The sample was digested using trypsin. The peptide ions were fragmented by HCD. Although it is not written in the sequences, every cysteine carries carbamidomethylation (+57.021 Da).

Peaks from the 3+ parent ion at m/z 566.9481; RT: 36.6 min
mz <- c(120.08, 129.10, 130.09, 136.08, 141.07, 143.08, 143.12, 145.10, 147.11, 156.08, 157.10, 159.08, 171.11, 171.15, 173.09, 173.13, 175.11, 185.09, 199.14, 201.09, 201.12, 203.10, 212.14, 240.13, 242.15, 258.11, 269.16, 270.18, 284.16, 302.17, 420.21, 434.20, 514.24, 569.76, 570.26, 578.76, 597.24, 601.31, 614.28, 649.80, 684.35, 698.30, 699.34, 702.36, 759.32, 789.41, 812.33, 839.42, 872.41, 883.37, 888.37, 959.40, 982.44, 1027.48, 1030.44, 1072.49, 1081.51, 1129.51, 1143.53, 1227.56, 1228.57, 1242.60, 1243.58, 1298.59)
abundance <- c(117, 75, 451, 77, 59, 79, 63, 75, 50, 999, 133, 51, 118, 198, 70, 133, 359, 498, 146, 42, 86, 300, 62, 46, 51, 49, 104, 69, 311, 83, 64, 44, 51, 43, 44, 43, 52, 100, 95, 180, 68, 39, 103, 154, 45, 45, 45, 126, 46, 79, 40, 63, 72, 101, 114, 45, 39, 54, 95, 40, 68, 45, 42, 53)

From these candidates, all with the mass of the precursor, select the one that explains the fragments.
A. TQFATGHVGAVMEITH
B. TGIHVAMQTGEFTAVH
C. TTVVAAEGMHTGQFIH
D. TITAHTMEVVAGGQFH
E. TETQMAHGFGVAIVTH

The answer is C. Series b and y, matched ions: 1 for A, 2 for B, 15 for C, 1 for D and 2 for E.

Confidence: 99%
Peak labels:
mz,ion
120.08,F immonium
141.07,internal-TG-H2O
143.08,internal-AA
143.12,internal-VA-CO
156.08,y1
159.08,internal-TG
171.11,internal-VA
171.15,internal-VV-CO
173.09,internal-AE-CO
173.13,internal-TV-CO
175.11,a2
185.09,b2-H2O
199.14,internal-VV
201.09,internal-AE
201.12,internal-TV
203.10,b2
242.15,internal-VAA
258.11,internal-AEG
269.16,y2
270.18,internal-VVA
284.16,b3-H2O
302.17,b3
420.21,y7^2+
434.20,internal-TGQF
569.76,y10-H2O^2+
570.26,y10-H2O^2+ isotope
578.76,y10^2+
601.31,y5
614.28,y11^2+
649.80,y12^2+
684.35,y6-H2O
699.34,y13^2+
702.36,y6
839.42,y7
1027.48,y9
1227.56,y11
1298.59,y12